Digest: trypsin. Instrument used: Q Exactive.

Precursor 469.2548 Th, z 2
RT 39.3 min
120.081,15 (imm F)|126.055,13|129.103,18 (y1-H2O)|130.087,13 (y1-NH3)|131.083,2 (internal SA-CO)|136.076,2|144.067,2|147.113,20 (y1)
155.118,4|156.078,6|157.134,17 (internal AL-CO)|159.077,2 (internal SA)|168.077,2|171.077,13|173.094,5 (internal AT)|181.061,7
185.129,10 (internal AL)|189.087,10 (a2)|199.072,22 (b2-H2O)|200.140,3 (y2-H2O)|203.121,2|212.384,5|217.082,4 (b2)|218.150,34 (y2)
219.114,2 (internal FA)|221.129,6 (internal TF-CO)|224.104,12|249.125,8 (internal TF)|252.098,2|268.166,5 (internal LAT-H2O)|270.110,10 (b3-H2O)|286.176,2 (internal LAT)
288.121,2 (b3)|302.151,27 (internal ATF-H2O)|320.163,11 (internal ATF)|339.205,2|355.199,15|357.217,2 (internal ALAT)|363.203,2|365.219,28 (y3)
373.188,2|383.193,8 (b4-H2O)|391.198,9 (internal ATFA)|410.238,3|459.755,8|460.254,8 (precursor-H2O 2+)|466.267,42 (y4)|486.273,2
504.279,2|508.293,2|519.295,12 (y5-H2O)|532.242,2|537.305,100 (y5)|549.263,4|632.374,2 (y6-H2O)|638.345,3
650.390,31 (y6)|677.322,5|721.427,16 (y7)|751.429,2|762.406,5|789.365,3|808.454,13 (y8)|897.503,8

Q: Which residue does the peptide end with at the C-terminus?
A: Lysine, K.

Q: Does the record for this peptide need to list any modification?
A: No, none to report.

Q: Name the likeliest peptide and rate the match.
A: ESALATFAK
Probability correct: 99%
Could also be: none

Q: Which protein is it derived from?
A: Dihydrolipoyl dehydrogenase (lpdA-2, Q57AY0), residues 455 to 463.

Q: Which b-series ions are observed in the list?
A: b2 and b3.

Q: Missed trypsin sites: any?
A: There are none.

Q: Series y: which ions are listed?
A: y1, y2, y3, y4, y5, y6, y7 and y8.